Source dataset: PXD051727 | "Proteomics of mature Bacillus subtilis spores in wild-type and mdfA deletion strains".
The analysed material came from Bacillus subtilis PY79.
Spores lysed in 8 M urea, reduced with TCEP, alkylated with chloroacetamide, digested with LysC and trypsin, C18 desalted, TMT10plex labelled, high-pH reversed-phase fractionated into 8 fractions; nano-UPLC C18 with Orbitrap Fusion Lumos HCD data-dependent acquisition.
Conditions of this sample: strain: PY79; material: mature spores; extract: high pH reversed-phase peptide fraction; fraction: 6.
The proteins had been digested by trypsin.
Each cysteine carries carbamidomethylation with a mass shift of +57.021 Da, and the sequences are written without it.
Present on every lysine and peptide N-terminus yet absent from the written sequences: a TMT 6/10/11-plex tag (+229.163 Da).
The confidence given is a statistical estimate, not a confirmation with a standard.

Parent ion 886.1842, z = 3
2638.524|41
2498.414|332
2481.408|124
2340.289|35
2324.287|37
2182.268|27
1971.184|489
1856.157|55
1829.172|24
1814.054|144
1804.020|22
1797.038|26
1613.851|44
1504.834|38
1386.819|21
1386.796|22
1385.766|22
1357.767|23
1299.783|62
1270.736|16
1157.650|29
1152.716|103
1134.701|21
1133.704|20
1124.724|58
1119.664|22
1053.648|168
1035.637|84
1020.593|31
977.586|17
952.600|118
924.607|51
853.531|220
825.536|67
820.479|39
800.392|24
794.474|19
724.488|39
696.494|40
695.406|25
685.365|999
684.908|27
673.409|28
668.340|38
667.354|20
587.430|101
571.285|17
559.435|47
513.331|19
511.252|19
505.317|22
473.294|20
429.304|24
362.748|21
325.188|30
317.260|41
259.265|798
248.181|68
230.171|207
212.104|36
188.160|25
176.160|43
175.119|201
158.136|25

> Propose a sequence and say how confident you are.
KHEVTVFSIKDPNLADR
Estimated confidence: high

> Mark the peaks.
y1	175.12
internal-PN	212.10
cleaved tag	230.17
internal-PNL	325.19
b2++	362.75
internal-KD	473.29
internal-PNLAD	511.25
a1	559.44
y5-NH3	571.29
b1	587.43
y6-H2O	667.35
y6-NH3	668.34
internal-SIKD	673.41
b8-H2O++	684.91
y6	685.37
a2	696.49
b2	724.49
y7	800.39
a3	825.54
b3	853.53
a4	924.61
b4	952.60
b11-H2O++	977.59
b5-H2O	1035.64
b5	1053.65
a6	1124.72
b6-H2O	1134.70
b6	1152.72
y8	1157.65
y9	1270.74
b7	1299.78
y10	1357.77
b8	1386.82
y11	1504.83
y14	1804.02